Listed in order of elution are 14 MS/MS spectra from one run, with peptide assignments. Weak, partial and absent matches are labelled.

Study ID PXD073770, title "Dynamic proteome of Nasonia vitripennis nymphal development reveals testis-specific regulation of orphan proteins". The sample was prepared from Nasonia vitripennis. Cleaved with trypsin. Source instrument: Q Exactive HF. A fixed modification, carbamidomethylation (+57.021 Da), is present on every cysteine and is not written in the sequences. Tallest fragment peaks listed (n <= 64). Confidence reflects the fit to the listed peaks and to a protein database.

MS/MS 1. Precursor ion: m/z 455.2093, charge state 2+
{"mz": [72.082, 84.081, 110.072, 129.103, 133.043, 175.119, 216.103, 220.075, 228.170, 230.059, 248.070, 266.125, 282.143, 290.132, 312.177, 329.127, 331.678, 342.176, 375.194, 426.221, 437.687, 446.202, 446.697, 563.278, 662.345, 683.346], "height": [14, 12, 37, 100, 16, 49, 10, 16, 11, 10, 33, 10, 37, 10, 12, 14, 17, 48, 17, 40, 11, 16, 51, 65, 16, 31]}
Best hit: CSVHNHR, probability 99%
Chemical formula: C35H56N16O11S
Protein match: Dumpy (A0A7M7QVF9)
Marked peaks: 72.082 Imm-V | 110.072 Imm-H | 133.043 a1 | 175.119 y1 | 220.075 a2 | 230.059 b2-H2O | 248.070 b2 | 282.143 y4++ | 312.177 y2 | 329.127 b3-H2O | 331.678 y5++ | 375.194 y6++ | 426.221 y3 | 446.202 precursor-H2O++ | 446.697 precursor-NH3++ | 563.278 y4 | 662.345 y5

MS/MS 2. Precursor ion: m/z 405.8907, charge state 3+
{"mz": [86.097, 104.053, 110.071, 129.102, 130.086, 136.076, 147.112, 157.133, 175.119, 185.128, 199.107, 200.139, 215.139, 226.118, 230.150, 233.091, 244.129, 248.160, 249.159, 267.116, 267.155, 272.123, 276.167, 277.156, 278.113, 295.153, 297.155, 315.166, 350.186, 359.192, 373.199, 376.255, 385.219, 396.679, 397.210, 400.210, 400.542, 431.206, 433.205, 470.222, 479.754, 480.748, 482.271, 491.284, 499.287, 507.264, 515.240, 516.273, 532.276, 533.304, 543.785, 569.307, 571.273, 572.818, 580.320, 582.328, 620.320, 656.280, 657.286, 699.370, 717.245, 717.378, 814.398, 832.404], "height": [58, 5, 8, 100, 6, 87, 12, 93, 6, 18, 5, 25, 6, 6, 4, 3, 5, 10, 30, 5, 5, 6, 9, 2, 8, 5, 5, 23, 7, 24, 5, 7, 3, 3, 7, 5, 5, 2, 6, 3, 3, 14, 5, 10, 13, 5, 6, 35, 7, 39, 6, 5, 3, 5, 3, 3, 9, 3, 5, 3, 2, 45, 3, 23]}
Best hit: AIAKDPEDKTK, probability 99%
Chemical formula: C52H90N14O19
Protein match: NADH-cytochrome b5 reductase (100116753, A0A7M7GBZ2)
Marked peaks: 86.097 Imm-L/I | 129.102 y1-H2O | 130.086 y1-NH3 | 147.112 y1 | 157.133 a2 | 185.128 b2 | 200.139 int AK | 230.150 y2-H2O | 244.129 int KD | 248.160 y2 | 315.166 int AKD | 350.186 y6-H2O++ | 359.192 y6++ | 376.255 y3 | 400.210 precursor-NH3+++ | 400.542 precursor-NH3+++ isotope | 470.222 int KDPE | 480.748 y8++ | 491.284 y4 | 499.287 b5 | 507.264 y9-H2O++ | 516.273 y9++ | 571.273 int PEDKT | 572.818 y10++ | 620.320 y5 | 699.370 y6-H2O | 717.378 y6 | 814.398 y7-H2O | 832.404 y7

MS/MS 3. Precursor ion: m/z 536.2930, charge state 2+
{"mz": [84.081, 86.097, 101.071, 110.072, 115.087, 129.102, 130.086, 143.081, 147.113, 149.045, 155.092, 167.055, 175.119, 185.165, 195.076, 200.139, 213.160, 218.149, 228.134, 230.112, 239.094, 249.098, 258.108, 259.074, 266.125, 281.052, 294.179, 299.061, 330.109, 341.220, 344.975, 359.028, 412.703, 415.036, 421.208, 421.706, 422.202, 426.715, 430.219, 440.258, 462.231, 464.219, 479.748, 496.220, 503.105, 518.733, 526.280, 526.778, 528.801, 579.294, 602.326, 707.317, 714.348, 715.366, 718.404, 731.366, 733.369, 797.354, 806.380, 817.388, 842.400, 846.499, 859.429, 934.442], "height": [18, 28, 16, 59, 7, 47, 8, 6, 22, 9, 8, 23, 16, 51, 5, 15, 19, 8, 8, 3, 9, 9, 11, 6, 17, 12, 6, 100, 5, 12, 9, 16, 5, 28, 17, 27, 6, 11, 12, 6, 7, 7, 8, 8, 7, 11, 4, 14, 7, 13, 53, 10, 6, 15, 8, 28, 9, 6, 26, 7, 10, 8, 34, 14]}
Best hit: LVQEPSRDK, probability 99%
Chemical formula: C45H78N14O16
Protein match: Mitochondrial import inner membrane translocase subunit TIM50 (A0A7M6UCF6)
Marked peaks: 84.081 Imm-K-NH3 | 86.097 Imm-L/I | 101.071 Imm-Q | 129.102 y1-H2O | 130.086 y1-NH3 | 147.113 y1 | 185.165 a2 | 213.160 b2 | 341.220 b3 | 421.208 y7-H2O++ | 421.706 y7-NH3++ | 430.219 y7++ | 479.748 y8++ | 602.326 y5 | 714.348 y6-NH3 | 731.366 y6 | 842.400 y7-NH3 | 859.429 y7

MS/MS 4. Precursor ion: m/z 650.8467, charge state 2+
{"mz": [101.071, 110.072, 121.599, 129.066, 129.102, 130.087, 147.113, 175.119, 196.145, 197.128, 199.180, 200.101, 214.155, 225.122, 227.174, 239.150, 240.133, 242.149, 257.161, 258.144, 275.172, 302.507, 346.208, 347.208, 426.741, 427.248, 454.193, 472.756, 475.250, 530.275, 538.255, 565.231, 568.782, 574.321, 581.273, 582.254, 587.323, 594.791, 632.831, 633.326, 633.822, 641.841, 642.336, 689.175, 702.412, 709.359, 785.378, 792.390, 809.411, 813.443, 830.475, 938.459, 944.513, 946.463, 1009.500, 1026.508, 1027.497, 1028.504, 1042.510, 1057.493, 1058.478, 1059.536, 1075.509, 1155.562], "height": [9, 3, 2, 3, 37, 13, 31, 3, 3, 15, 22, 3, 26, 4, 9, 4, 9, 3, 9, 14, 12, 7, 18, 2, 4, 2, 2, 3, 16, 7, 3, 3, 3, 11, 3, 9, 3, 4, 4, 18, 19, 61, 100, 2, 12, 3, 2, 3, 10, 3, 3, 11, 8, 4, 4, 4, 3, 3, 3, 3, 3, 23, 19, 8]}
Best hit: QLDNQKVEAQK, probability 99%
Chemical formula: C54H93N17O20
Protein match: Epidermal growth factor receptor substrate 15-like 1 (A0A7M7Q5C0)
Marked peaks: 101.071 a1 | 129.102 y1-H2O | 130.087 y1-NH3 | 147.113 y1 | 200.101 int AQ | 214.155 a2 | 225.122 b2-NH3 | 242.149 b2 | 257.161 y2-H2O | 258.144 y2-NH3 | 275.172 y2 | 346.208 y3 | 454.193 b4-NH3 | 472.756 y8++ | 475.250 y4 | 530.275 y9++ | 568.782 b10-H2O++ | 574.321 y5 | 581.273 b5-H2O | 582.254 b5-NH3 | 641.841 precursor-H2O++ | 642.336 precursor-NH3++ | 702.412 y6 | 709.359 b6-H2O | 809.411 b7-NH3 | 813.443 y7-NH3 | 830.475 y7 | 938.459 b8-NH3 | 944.513 y8 | 1009.500 b9-NH3 | 1026.508 b9 | 1042.510 y9-NH3 | 1059.536 y9

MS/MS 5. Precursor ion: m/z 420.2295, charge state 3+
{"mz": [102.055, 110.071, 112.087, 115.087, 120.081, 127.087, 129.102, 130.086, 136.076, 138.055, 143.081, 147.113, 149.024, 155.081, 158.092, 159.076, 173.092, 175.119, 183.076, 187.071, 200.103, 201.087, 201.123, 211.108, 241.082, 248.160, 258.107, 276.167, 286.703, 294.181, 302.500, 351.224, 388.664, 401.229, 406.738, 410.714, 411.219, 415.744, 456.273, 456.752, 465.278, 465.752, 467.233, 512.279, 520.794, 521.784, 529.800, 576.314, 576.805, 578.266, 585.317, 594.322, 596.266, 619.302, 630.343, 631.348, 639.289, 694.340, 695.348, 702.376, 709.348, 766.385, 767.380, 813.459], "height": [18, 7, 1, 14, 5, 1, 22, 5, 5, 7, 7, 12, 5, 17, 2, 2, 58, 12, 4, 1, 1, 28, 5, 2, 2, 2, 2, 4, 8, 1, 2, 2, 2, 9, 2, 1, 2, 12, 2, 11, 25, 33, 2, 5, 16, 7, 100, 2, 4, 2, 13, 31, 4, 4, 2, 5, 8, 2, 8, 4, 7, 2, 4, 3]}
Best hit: AEEVEEIRRK, probability 99%
Chemical formula: C52H91N17O19
Protein match: Paramyosin (100114679, A0A7M7H8N9)
Marked peaks: 102.055 Imm-E | 112.087 Imm-R-NH3 | 129.102 y1-H2O | 130.086 y1-NH3 | 147.113 y1 | 173.092 a2 | 183.076 b2-H2O | 201.087 b2 | 286.703 y4++ | 351.224 y5++ | 406.738 y6-H2O++ | 415.744 y6++ | 456.273 y7-H2O++ | 465.278 y7++ | 520.794 y8-H2O++ | 529.800 y8++ | 585.317 y9-H2O++ | 594.322 y9++ | 813.459 y6-NH3

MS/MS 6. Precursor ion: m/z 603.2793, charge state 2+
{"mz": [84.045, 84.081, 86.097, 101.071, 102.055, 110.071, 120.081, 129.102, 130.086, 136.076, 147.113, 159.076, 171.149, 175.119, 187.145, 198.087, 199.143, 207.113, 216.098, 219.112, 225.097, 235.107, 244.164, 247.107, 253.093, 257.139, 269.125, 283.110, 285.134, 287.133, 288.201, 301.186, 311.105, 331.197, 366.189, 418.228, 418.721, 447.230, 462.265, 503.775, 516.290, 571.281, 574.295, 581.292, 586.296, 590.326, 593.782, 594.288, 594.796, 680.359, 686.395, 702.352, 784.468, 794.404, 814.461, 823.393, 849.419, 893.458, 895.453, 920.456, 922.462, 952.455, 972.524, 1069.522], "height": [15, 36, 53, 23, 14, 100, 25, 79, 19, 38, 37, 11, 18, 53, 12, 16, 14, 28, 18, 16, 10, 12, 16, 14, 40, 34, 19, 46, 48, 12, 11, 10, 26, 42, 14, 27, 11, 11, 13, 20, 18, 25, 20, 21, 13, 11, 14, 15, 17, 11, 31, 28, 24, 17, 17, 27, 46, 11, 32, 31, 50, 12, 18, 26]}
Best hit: M(+15.99)YTNVYSPSK, probability 99%
Chemical formula: C53H80N12O18S
Protein match: Uncharacterized protein (A0A7M7G7X2)
Marked peaks: 84.081 Imm-K-NH3 | 129.102 y1-H2O | 130.086 y1-NH3 | 136.076 Imm-Y | 147.113 y1 | 247.107 b2-CH4SO | 283.110 a2 | 311.105 b2 | 331.197 y3 | 418.228 y4 | 571.281 precursor-CH4SO++ | 581.292 y5 | 680.359 y6 | 794.404 y7 | 895.453 y8

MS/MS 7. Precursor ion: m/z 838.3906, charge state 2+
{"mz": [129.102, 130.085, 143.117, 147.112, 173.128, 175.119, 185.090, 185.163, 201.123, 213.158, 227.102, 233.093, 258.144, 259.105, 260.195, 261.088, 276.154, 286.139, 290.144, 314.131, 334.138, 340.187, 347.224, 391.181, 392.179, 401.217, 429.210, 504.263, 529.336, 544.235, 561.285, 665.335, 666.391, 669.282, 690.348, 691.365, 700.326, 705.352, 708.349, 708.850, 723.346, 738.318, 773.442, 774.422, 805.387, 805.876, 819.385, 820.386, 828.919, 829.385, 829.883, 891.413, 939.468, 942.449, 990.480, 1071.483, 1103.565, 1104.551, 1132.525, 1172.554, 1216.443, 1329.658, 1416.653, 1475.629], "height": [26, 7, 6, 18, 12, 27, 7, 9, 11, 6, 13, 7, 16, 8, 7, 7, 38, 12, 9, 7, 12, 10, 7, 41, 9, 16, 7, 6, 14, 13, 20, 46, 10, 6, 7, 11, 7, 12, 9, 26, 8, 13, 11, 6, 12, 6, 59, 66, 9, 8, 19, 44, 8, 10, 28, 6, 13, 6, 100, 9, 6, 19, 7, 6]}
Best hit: SLSSETEHDDDISLK, probability 90%
Chemical formula: C68H110N18O31
Marked peaks: 129.102 y1-H2O | 130.085 y1-NH3 | 147.112 y1 | 173.128 a2 | 201.123 b2 | 260.195 y2 | 347.224 y3 | 690.348 y6 | 738.318 y13++ | 805.387 y7 | 829.385 precursor-H2O++ | 829.883 precursor-NH3++ | 942.449 y8 | 1071.483 y9 | 1172.554 y10 | 1216.443 b11 | 1475.629 y13

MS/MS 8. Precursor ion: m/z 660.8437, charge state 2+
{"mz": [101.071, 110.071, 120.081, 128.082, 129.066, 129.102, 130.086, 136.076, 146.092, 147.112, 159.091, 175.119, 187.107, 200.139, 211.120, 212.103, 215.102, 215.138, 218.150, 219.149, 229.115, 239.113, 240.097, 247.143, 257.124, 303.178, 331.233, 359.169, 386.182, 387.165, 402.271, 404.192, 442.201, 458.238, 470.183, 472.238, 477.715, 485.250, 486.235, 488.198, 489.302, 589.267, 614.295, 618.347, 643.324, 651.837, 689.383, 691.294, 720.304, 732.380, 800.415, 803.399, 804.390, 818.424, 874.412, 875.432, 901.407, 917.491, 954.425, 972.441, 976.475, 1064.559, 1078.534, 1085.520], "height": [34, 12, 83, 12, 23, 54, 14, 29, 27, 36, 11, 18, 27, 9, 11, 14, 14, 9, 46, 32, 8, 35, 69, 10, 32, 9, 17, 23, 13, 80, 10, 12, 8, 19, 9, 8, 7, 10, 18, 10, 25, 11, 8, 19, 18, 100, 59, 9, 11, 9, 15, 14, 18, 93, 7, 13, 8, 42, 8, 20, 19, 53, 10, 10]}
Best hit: QQFVEAESAIAK, probability 99%
Chemical formula: C58H93N15O20
Protein match: Dolichyl-diphosphooligosaccharide--protein glycosyltransferase subunit 1 (100116460, A0A7M7J4Z7)
Marked peaks: 101.071 a1 | 120.081 Imm-F | 129.102 y1-H2O | 130.086 y1-NH3 | 147.112 y1 | 200.139 y2-H2O | 218.150 y2 | 219.149 int FV-CO | 239.113 b2-H2O | 240.097 b2-NH3 | 247.143 int FV | 257.124 b2 | 331.233 y3 | 386.182 b3-H2O | 387.165 b3-NH3 | 402.271 y4 | 404.192 b3 | 485.250 b4-H2O | 486.235 b4-NH3 | 489.302 y5 | 614.295 b5-H2O | 618.347 y6 | 651.837 precursor-H2O++ | 689.383 y7 | 800.415 y8-H2O | 818.424 y8 | 901.407 b8-H2O | 917.491 y9 | 972.441 b9-H2O | 1064.559 y10 | 1085.520 b10-H2O

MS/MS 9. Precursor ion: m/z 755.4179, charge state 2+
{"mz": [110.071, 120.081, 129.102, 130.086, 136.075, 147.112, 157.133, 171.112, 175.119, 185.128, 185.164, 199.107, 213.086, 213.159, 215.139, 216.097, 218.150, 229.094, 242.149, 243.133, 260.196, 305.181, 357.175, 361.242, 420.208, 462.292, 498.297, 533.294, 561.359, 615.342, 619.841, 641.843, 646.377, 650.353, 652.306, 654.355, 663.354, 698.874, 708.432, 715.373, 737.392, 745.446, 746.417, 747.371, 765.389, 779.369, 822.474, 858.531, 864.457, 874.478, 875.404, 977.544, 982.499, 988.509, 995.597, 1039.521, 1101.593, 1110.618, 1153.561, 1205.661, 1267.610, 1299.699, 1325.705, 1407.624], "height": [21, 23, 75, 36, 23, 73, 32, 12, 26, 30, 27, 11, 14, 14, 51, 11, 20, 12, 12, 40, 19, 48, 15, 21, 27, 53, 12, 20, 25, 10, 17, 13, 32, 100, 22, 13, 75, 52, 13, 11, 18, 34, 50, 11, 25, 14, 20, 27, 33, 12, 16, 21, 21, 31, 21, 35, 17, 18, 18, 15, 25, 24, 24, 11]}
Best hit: IASGADHLVLLDSAK, probability 99%
Chemical formula: C66H112N18O22
Protein match: RCC1-like domain-containing protein (A0A7M7Q3H8)
Marked peaks: 110.071 Imm-H | 129.102 y1-H2O | 130.086 y1-NH3 | 147.112 y1 | 157.133 a2 | 185.128 b2 | 185.164 int LV-CO | 213.159 int LV | 216.097 int ASG | 218.150 y2 | 305.181 y3 | 420.208 y4 | 498.297 y9++ | 533.294 y5 | 619.841 y12++ | 646.377 y6 | 652.306 b7 | 654.355 y13-H2O++ | 663.354 y13++ | 698.874 y14++ | 737.392 a8 | 745.446 y7 | 746.417 precursor-H2O++ | 747.371 b8-H2O | 765.389 b8 | 858.531 y8 | 864.457 b9 | 977.544 b10 | 995.597 y9 | 1110.618 y10 | 1205.661 b12 | 1325.705 y13
Apparently also in the isolation window: LENNGCNFVTTLK (2+, m/z 755.37): 243.133 b2 | 260.196 y2 | 357.175 b3 | 361.242 y3 | 462.292 y4 | 561.359 y5 | 708.432 y6 | 822.474 y7 | 982.499 y8 | 1039.521 y9 | 1153.561 y10 | 1267.610 y11

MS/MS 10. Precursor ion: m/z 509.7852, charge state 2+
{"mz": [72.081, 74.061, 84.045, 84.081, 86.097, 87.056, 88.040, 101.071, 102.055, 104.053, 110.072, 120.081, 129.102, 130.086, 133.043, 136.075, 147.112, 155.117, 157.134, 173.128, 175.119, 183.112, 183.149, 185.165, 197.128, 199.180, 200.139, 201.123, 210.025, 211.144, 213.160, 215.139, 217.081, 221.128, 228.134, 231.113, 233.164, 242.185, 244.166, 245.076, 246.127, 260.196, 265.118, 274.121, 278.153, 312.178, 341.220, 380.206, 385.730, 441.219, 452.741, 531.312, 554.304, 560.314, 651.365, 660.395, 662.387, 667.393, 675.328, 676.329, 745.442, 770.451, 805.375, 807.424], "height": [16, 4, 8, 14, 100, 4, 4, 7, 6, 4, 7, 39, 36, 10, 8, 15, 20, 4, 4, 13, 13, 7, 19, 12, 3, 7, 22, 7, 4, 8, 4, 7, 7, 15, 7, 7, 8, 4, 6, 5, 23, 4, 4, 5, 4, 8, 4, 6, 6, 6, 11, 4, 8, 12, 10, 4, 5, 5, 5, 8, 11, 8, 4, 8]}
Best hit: TFPITLNGR, probability 50%; or CLTLAEALK, probability 10%
Marked peaks (first sequence): 74.061 a1 | 86.097 Imm-L/I | 87.056 Imm-N | 120.081 Imm-F | 175.119 y1 | 221.128 a2 | 231.113 b2-H2O | 385.730 y7++ | 560.314 b5 | 770.451 y7

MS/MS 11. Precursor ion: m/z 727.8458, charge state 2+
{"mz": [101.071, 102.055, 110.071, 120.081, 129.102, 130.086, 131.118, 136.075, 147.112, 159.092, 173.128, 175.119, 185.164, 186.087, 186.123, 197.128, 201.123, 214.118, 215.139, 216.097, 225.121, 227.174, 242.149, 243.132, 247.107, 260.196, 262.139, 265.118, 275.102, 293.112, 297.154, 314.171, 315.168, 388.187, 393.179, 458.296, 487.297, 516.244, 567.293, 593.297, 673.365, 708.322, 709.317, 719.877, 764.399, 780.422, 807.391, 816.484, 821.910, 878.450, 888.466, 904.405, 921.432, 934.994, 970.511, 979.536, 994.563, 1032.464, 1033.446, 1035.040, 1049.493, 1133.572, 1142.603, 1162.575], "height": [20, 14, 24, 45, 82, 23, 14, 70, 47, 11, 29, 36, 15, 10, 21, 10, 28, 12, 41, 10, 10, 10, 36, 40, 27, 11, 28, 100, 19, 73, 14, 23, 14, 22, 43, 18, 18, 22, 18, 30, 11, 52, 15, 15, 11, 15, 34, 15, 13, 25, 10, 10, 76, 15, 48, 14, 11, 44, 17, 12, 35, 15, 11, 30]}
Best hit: EYLQNVDSIMDK, probability 99%
Chemical formula: C62H99N15O23S
Protein match: Enhancer of mRNA-decapping protein 4 (A0A7M7QHE3)
Marked peaks: 101.071 Imm-Q | 102.055 a1 | 129.102 y1-H2O | 130.086 y1-NH3 | 136.075 Imm-Y | 147.112 y1 | 173.128 int SI-CO | 186.123 int NV-CO | 201.123 int SI | 214.118 int NV | 242.149 int LQ | 262.139 y2 | 265.118 a2 | 275.102 b2-H2O | 293.112 b2 | 388.187 b3-H2O | 393.179 y3 | 516.244 b4-H2O | 593.297 y5 | 708.322 y6 | 807.391 y7 | 904.405 y8-NH3 | 921.432 y8 | 1032.464 y9-NH3 | 1049.493 y9 | 1162.575 y10

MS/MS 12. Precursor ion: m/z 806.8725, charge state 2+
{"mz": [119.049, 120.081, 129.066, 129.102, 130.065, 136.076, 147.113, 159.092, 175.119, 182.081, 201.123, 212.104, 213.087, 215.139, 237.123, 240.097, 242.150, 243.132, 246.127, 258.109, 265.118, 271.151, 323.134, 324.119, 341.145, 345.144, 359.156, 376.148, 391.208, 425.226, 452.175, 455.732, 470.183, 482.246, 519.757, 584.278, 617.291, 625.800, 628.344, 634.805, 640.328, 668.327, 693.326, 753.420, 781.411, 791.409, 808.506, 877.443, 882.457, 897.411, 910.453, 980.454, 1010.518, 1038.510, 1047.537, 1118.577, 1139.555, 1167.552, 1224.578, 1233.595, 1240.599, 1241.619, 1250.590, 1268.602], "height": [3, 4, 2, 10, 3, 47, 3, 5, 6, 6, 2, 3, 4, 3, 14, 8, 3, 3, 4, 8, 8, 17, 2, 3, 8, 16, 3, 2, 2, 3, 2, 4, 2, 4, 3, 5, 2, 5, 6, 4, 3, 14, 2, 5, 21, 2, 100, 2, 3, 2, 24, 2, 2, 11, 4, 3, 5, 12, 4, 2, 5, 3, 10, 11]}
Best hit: RNPGGWLEQETYY, probability 99%
Chemical formula: C73H101N19O23
Marked peaks: 136.076 Imm-Y | 159.092 Imm-W | 182.081 y1 | 212.104 int NP | 215.139 int LE-CO | 237.123 int TY-CO | 240.097 int EQ-H2O | 243.132 int LE | 258.109 int EQ | 265.118 int TY | 271.151 b2 | 341.145 int QET-H2O | 345.144 y2 | 359.156 int QET | 391.208 b7++ | 425.226 b4 | 455.732 b8++ | 482.246 b5 | 519.757 b9++ | 584.278 b10++ | 625.800 b11-H2O++ | 634.805 b11++ | 640.328 a6 | 668.327 b6 | 753.420 a7 | 781.411 b7 | 882.457 a8 | 910.453 b8 | 1010.518 a9 | 1038.510 b9 | 1139.555 a10 | 1167.552 b10 | 1240.599 a11 | 1250.590 b11-H2O | 1268.602 b11

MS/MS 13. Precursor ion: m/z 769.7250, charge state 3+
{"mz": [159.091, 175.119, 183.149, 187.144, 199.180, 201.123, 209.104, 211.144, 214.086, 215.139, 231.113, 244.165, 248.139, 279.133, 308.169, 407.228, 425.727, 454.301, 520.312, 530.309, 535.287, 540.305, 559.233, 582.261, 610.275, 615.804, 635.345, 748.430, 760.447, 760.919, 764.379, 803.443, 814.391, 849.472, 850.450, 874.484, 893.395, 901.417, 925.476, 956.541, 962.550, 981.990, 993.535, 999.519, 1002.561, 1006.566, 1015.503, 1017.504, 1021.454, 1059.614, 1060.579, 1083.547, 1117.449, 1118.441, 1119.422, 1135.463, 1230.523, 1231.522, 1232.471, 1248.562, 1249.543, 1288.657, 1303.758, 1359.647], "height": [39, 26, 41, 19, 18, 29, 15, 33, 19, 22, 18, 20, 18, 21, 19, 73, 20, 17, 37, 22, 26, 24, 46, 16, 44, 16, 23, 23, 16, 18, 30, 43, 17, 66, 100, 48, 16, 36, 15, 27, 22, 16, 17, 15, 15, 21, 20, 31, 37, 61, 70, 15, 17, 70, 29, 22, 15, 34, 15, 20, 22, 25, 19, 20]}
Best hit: QFDYLHESDIPLTIDIPYK, probability 90%
Chemical formula: C108H159N23O33
Protein match: Lipid scramblase CLPTM1L (A0A7M7H8P0)
Marked peaks: 248.139 a2 | 407.228 y3 | 520.312 y4 | 530.309 y9++ | 540.305 int PLTID | 559.233 b9-H2O++ | 635.345 y5 | 748.430 y6 | 849.472 y7 | 962.550 y8 | 1059.614 y9 | 1117.449 b9-H2O | 1118.441 b9-NH3 | 1135.463 b9 | 1230.523 b10-H2O | 1231.522 b10-NH3 | 1248.562 b10

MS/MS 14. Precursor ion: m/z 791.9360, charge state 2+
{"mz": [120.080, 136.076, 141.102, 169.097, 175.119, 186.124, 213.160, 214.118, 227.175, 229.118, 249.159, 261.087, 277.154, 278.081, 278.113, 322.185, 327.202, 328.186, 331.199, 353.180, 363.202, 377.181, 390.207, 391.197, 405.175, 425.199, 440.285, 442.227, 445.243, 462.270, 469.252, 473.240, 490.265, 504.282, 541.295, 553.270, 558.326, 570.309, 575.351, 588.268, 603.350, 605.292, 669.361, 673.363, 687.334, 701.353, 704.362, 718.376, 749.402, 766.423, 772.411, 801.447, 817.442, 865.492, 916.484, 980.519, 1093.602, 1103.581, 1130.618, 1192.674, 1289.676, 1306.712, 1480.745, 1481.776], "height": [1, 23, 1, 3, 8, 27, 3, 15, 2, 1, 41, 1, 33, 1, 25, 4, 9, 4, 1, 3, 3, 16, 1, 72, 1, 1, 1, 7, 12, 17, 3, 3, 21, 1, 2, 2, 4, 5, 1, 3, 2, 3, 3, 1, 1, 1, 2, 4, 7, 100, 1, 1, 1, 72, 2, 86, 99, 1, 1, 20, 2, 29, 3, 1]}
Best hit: IYNVLDVPVTFFR, probability 99%
Chemical formula: C77H115N17O19
Protein match: NADH dehydrogenase [ubiquinone] 1 beta subcomplex subunit 10 (100115781, A0A7M6UDI7)
Marked peaks: 120.080 Imm-F | 136.076 Imm-Y | 175.119 y1 | 186.124 int NV-CO | 213.160 int VL | 214.118 int NV | 229.118 int LD | 249.159 a2 | 277.154 b2 | 278.113 int YN | 322.185 y2 | 327.202 int NVL | 328.186 int VLD | 363.202 a3 | 377.181 int YNV | 391.197 b3 | 442.227 int NVLD | 445.243 int PVTF | 462.270 a4 | 469.252 y3 | 473.240 b4-NH3 | 490.265 b4 | 553.270 y4-NH3 | 575.351 a5 | 603.350 b5 | 701.353 b6-NH3 | 718.376 b6 | 749.402 y6-NH3 | 766.423 y6 | 817.442 b7 | 865.492 y7 | 980.519 y8 | 1093.602 y9 | 1192.674 y10 | 1289.676 y11-NH3 | 1306.712 y11